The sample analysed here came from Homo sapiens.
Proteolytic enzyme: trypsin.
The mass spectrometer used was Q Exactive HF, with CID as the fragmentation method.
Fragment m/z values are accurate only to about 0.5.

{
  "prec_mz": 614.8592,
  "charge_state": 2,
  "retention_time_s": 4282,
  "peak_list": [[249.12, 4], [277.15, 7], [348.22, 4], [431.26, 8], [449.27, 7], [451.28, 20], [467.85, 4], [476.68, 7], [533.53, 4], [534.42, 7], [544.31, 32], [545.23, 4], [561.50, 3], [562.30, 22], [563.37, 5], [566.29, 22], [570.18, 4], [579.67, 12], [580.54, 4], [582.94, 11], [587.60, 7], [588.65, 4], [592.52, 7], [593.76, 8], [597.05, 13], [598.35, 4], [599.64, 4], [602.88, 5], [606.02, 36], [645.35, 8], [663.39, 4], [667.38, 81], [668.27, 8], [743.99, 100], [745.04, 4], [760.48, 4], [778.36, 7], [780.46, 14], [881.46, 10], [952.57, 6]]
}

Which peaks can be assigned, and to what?
451.28 = y(1) +K[TMTpro] | 566.29 = y(2) +D | 667.38 = y(3) +T | 780.46 = y(4) +I | 881.46 = y(5) +T | 952.57 = y(6) +A | 277.15 = b(2) +YI | 348.22 = b(3) +A | 449.27 = b(4) +T | 562.30 = b(5) +I | 663.39 = b(6) +T | 778.36 = b(7) +D | 431.26 = b(4)-H2O | 544.31 = b(5)-H2O | 645.35 = b(6)-H2O | 760.48 = b(7)-H2O | 249.12 = a(2) | 606.02 = precursor-H2O²⁺ | 545.23 = b(5)-H2O 13C | 563.37 = b(5) 13C | 668.27 = y(3) 13C

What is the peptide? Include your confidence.
YIATITDK[TMTpro], high, 99%

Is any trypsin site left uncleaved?
None present.

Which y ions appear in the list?
y1, y2, y3, y4, y5 and y6.